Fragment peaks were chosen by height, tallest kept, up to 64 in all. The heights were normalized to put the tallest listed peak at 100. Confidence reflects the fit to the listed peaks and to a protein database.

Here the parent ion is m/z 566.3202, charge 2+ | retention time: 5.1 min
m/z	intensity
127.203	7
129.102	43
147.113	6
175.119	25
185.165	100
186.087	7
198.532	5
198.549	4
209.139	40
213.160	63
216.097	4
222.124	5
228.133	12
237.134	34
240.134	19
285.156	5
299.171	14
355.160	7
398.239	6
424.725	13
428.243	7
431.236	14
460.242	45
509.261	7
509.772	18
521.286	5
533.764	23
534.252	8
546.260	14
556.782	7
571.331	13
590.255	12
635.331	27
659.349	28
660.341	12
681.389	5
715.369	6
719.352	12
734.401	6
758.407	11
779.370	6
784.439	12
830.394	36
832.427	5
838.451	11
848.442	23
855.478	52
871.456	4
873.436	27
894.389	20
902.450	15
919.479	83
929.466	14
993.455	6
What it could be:
1. IVANVNAM(ox)KR (0.99)
Backbone bonds with an ion: 7 of 9
From protein: Polyhomeotic-like protein 1 (Phc1, A0A2B4SEK4)
Position in protein: 264-273
Taxon: Stylophora pistillata
Observed mass: 1130.626 Da
Explained peaks:
ion	m/z
y1	175.12
y4	521.29
y5	635.33
y6	734.40
y7	848.44
y7^2+	424.73
y8	919.48
y8^2+	460.24
y9^2+	509.77
b2	213.16
b4	398.24
y5-64	571.33
y7-64	784.44
y8-64	855.48
y8-17	902.45
y8-64^2+	428.24
a2	185.17
internal-AN	186.09
internal-VAN	285.16

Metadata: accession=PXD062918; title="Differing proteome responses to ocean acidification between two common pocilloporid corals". The origin of the sample is Stylophora pistillata. The study asks how two pocilloporid corals, Stylophora pistillata and Pocillopora damicornis, adjust their proteomes to ocean acidification. Colonies were kept for about two months in seawater at control (~480 ppm), moderate (~940 ppm) or high (~2800 ppm) pCO2, and whole-body tissue was analysed by label-free quantitative proteomics with three or more replicates per species and treatment. Enzyme: trypsin. Fragmentation type: HCD.